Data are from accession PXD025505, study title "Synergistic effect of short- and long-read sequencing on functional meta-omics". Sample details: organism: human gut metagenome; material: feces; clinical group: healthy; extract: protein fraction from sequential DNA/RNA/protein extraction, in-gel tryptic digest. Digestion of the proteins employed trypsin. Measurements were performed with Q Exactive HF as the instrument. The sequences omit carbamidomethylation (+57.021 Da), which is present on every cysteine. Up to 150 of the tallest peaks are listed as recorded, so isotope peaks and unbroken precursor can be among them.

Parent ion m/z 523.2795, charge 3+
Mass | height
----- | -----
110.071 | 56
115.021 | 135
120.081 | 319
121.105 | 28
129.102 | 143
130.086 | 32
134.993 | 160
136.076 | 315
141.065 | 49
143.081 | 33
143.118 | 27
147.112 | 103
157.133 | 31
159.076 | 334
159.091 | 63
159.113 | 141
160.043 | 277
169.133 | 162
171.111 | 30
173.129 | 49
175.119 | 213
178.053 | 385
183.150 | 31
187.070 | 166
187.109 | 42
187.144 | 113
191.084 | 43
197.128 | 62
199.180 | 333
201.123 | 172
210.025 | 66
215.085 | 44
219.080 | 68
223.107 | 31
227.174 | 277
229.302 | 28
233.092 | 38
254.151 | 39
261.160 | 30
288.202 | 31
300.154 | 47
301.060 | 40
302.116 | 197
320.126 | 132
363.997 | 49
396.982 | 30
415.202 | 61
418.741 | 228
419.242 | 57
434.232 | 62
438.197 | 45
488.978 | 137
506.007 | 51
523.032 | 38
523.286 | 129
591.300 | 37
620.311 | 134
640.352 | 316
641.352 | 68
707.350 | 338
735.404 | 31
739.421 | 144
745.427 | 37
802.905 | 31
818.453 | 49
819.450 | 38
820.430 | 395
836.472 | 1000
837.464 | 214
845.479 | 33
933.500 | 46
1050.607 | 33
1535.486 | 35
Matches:
1. DALSMTIPVGTGIHR - very high, 99%
Calculated mass: 1566.8188 Da; Explained intensity: 34%; Bond coverage: 7 of 14
Ions assigned: H immonium (110.071), a2 (159.076), y1 (175.119), b2 (187.070), PVG internal (254.151), b3 (300.154), SMT-H2O internal (302.116), SMT internal (320.126), y8^2+ (418.741), y8^2+ M+1 (419.242), y6 (640.352), y6 M+1 (641.352), y7 (739.421), y8 (836.472), y10 (1050.607)